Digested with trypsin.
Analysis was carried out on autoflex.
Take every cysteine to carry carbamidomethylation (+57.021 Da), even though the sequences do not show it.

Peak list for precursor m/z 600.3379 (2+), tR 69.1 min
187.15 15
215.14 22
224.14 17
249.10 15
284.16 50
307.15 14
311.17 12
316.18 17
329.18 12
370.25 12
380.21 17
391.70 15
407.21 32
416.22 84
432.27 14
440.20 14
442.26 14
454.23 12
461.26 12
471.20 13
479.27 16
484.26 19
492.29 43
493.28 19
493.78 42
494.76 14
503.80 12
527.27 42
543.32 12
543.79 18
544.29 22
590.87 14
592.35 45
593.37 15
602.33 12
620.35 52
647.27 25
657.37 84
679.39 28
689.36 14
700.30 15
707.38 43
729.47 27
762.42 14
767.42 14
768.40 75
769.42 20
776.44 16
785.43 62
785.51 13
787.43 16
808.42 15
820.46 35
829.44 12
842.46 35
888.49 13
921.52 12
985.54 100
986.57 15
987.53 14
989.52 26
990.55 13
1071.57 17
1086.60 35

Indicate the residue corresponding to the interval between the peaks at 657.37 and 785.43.
The distance between the peaks is 128.06, which fits the residue mass of glutamine (Q), 128.06.

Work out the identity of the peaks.
  416.22 y3
  544.29 y4
  657.37 y5
  785.43 y6
  985.54 y8
  493.28 y8^2
  1086.60 y9
  543.79 y9^2
  215.14 b2
  921.52 b8
  461.26 b8^2
  527.27 y4-NH3
  768.40 y6-NH3
  484.26 y8-H2O^2
  284.16 b3-H2O
  767.42 b7-NH3
  187.15 a2
  311.17 int SLQ-H2O
  329.18 int SLQ
  492.29 int LQHL

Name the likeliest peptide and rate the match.
LTSLQLQHLF
Confidence in the match: very high, 99%

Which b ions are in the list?
b2 and b8.

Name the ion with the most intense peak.
The signal at m/z 985.54 corresponds to y8, namely the last 8 residues (SLQLQHLF), charge 1+.

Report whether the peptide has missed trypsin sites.
Count: 0.